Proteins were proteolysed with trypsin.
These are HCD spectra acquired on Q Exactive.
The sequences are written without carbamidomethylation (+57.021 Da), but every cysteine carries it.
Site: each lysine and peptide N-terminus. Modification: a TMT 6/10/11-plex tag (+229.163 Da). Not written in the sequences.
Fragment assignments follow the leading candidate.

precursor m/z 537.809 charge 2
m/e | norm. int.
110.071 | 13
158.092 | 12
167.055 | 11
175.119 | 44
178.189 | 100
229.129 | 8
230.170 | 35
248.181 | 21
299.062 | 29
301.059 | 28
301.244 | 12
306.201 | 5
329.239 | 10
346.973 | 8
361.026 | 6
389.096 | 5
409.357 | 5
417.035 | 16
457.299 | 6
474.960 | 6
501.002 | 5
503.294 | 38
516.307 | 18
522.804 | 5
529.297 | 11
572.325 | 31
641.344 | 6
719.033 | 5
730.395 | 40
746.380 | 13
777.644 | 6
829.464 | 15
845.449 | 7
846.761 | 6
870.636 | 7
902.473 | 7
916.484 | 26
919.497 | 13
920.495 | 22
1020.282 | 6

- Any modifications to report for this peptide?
  No modification to report.

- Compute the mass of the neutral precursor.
  The calculation (m/z − 1.00728) × 2 returns 1073.603 Da.

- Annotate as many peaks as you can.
  y1 (175.12), y5 (503.29), y7 (746.38), b1 (329.24), b2 (457.30), b3 (572.33), b5 (730.40), b6 (829.46), y1-NH3 (158.09), y2-NH3 (229.13), b4-H2O (641.34), a1 (301.24), precursor-NH3(2+) (529.30), intact tag (230.17)

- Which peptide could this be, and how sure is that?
  VQDSAVAR
Estimated confidence: firm
Also possible: none found

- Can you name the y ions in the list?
  y1, y5 and y7.